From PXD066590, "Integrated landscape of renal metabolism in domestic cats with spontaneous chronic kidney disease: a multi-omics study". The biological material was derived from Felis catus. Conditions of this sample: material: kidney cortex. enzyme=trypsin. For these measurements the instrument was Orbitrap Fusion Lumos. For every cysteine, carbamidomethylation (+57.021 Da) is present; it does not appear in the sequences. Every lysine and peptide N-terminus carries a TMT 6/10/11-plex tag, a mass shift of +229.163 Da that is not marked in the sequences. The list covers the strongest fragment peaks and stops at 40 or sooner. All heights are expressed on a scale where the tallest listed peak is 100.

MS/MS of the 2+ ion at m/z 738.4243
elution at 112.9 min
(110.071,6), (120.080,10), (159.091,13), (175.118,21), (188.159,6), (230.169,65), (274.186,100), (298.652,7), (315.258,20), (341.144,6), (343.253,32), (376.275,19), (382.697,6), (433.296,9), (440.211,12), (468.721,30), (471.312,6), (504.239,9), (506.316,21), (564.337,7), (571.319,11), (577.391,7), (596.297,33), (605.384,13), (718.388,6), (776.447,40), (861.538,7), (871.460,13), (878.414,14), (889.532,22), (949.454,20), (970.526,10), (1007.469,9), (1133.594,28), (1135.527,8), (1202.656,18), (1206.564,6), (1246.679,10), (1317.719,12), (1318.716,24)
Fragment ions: 175.12 -> y1, 230.17 -> whole tag, 274.19 -> y2, 315.26 -> a1, 343.25 -> b1, 506.32 -> b2, 577.39 -> a3, 605.38 -> b3, 776.45 -> b5, 861.54 -> a6, 871.46 -> y8, 889.53 -> b6, 970.53 -> y9, 1133.59 -> y10, 1202.66 -> b9
First choice: IYVGNLPTDVR
Match confidence: 0.99
PTMs: only the fixed ones
Elemental formula: C64[13C]4H111N16[15N]O19
Intensity explained: 58%
Cleavages seen: 7 of 10
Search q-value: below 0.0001
Organism: Felis catus
Measured neutral mass: 1474.834 Da
Order not fixed by the main ion series: G4-N5, P7-D9
Likely also present: HGGDPADGAAWACFPLGER [z=3] - 571.32 -> y5, 596.30 -> b4, 718.39 -> y6, 878.41 -> y7, 949.45 -> y8, 1007.47 -> b9, 1135.53 -> y9, 1206.56 -> y10